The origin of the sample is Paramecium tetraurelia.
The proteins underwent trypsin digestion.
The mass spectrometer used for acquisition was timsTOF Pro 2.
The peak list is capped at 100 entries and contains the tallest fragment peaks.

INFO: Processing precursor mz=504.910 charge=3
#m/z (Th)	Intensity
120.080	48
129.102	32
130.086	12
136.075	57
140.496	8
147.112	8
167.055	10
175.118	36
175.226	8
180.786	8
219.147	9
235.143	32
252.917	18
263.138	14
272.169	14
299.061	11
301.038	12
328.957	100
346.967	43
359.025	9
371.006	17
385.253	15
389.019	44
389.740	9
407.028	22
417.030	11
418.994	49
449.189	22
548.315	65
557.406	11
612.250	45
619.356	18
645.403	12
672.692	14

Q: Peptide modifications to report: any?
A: Yes, it is modified: carbamidomethylation on C6.

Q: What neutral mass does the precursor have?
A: 1511.708 Da, i.e. (m/z − 1.00728) × 3.

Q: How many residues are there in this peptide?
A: Length: 12 residues.

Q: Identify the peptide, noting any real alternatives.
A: YVIENC[Carbamidomethyl]DAYIPR (secure, 99%)

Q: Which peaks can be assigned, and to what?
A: 136.075 = immonium Y, 175.118 = y1, 235.143 = a2, 263.138 = b2, 272.169 = y2, 385.253 = y3, 548.315 = y4, 619.356 = y5

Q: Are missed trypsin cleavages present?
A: No missed cleavages.

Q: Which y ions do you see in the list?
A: y1, y2, y3, y4 and y5.

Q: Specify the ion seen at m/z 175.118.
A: m/z 175.118, ion y1, the last residue (R), charge 1+.